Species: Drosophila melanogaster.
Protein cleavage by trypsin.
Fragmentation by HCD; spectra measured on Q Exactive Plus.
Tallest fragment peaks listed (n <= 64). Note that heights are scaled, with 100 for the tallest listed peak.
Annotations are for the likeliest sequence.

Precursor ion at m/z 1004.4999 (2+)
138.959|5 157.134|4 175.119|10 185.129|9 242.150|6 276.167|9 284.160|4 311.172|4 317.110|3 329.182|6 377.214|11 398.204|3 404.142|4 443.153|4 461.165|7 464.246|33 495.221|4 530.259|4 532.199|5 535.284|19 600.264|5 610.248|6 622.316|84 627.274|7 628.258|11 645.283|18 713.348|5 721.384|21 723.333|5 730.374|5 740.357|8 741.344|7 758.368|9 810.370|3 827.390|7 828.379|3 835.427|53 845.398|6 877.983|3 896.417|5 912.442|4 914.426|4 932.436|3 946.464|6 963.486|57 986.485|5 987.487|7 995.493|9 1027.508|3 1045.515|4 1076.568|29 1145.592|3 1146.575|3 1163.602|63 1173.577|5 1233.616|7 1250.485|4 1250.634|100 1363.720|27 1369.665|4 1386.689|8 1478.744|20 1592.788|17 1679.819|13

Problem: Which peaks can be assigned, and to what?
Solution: 157.134: a2; 175.119: y1; 185.129: b2; 242.150: b3; 276.167: y2; 311.172: b4-18; 317.110: int SND; 329.182: b4; 377.214: y3; 398.204: b5-18; 404.142: int SSND; 464.246: y4; 530.259: b6; 535.284: y5; 622.316: y6; 627.274: b7-18; 628.258: b7-17; 645.283: b7; 721.384: y7; 730.374: a8; 740.357: b8-18; 741.344: b8-17; 758.368: b8; 827.390: b9-18; 828.379: b9-17; 835.427: y8; 845.398: b9; 912.442: y18^2; 914.426: b10-18; 932.436: b10; 946.464: y9-17; 963.486: y9; 995.493: parent-18^2; 1027.508: b11-18; 1045.515: b11; 1076.568: y10; 1145.592: y11-18; 1146.575: y11-17; 1163.602: y11; 1173.577: b12; 1233.616: y12-17; 1250.634: y12; 1363.720: y13; 1369.665: b14-17; 1386.689: b14; 1478.744: y14; 1592.788: y15; 1679.819: y16

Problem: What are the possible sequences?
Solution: LAGSSNDLSSLQNVSASTTR (99%)